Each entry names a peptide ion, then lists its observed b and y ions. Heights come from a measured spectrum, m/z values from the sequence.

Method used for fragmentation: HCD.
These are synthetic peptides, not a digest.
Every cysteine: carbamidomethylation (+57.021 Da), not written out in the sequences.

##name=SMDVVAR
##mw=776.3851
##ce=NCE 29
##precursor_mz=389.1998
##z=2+
| m/e | Rel. Int. | Annotation |
| ----- | ----- | ----- |
| 559.320 | 10000 | y5 |
| 444.293 | 2900 | y4 |
| 345.224 | 1700 | y3 |
| 175.119 | 1300 | y1 |
| 219.080 | 1100 | b2 |
| 334.107 | 1000 | b3 |
| 246.156 | 500 | y2 |
| 690.360 | 400 | y6 |

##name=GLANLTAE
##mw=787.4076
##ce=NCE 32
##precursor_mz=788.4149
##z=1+
| m/e | Rel. Int. | Annotation |
| ----- | ----- | ----- |
| 356.193 | 10000 | b4 |
| 469.277 | 9653 | b5 |
| 242.150 | 6206 | b3 |
| 171.113 | 5977 | b2 |
| 570.325 | 5288 | b6 |
| 320.145 | 3562 | y3 |
| 219.098 | 3447 | y2 |
| 433.229 | 2644 | y4 |
| 641.362 | 2069 | b7 |
| 148.060 | 1494 | y1 |

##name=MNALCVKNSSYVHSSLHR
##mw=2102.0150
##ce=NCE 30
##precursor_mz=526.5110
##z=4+
| m/e | Rel. Int. | Annotation |
| ----- | ----- | ----- |
| 657.999 | 10000 | y17 3+ |
| 619.984 | 7500 | y16 3+ |
| 599.326 | 5298 | y5 |
| 736.385 | 4099 | y6 |
| 368.696 | 3799 | y6 2+ |
| 596.305 | 3401 | y15 3+ |
| 558.611 | 3201 | y14 3+ |
| 643.815 | 3201 | y11 2+ |
| 837.412 | 3000 | y14 2+ |
| 707.863 | 2900 | y12 2+ |
| 246.091 | 2100 | b2 |
| 757.397 | 2100 | y13 2+ |
| 175.119 | 1700 | y1 |
| 512.294 | 1400 | y4 |
| 317.128 | 900 | b3 |
| 835.453 | 900 | y7 |
| 586.794 | 800 | y10 2+ |
| 893.954 | 800 | y15 2+ |
| 418.230 | 700 | y7 2+ |
| 543.278 | 600 | y9 2+ |
| 472.244 | 500 | y12 3+ |
| 499.762 | 500 | y8 2+ |
| 998.517 | 500 | y8 |
| 1286.624 | 500 | y11 |
| 312.178 | 400 | y2 |
| 425.262 | 300 | y3 |
| 505.267 | 200 | y13 3+ |
| 1172.581 | 200 | y10 |
| 300.167 | 100 | y5 2+ |